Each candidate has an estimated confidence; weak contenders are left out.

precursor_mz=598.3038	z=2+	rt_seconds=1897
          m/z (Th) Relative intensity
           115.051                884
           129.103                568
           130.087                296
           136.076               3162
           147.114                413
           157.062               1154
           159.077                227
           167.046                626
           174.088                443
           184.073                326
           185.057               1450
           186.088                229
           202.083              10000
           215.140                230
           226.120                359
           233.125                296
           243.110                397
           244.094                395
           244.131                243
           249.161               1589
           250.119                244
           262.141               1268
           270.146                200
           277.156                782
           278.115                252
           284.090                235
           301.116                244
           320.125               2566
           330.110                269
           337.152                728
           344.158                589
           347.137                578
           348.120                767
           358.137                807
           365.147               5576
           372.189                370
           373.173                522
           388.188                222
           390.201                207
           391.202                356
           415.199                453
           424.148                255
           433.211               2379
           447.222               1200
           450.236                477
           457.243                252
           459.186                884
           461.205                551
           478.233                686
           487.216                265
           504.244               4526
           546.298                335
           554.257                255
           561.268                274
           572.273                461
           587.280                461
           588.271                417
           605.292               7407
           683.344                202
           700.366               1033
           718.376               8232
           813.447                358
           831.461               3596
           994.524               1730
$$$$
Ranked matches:
#1 SNYLLTGGQDK, probability 99%
Modified residues: none | Calculated mass: 1194.5881 Da | Backbone bonds with an ion: 9 of 10 | Protein match: Serine-threonine kinase receptor-associated protein (STRAP, Q9Y3F4) | Observed mass: 1194.593 Da
Ions assigned:
115.051: int(GG)
129.103: y1-H2O+
130.087: y1-NH3+
136.076: immonium Y
147.114: y1+
159.077: int(TG)
174.088: a2+
184.073: b2-H2O+
185.057: b2-NH3+
186.088: int(GQ)
202.083: b2+
215.140: int(LT)
243.110: int(GGQ)
244.094: int(QD)
244.131: y2-H2O+
249.161: int(YL-CO)
250.119: int(NY-CO)
262.141: y2+
277.156: int(YL)
278.115: int(NY)
301.116: int(GQD)
337.152: a3+
344.158: int(TGGQ)
347.137: b3-H2O+
348.120: b3-NH3+
358.137: int(GGQD)
365.147: b3+
372.189: y3-H2O+
373.173: y3-NH3+
390.201: y3+
391.202: int(NYL)
447.222: y4+
450.236: a4+
461.205: b4-NH3+
478.233: b4+
487.216: y5-NH3+
504.244: y5+
587.280: y6-H2O+
588.271: y6-NH3+
605.292: y6+
700.366: y7-H2O+
718.376: y7+
813.447: y8-H2O+
831.461: y8+
994.524: y9+

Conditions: The sample was obtained from Homo sapiens. Fragmentation by HCD.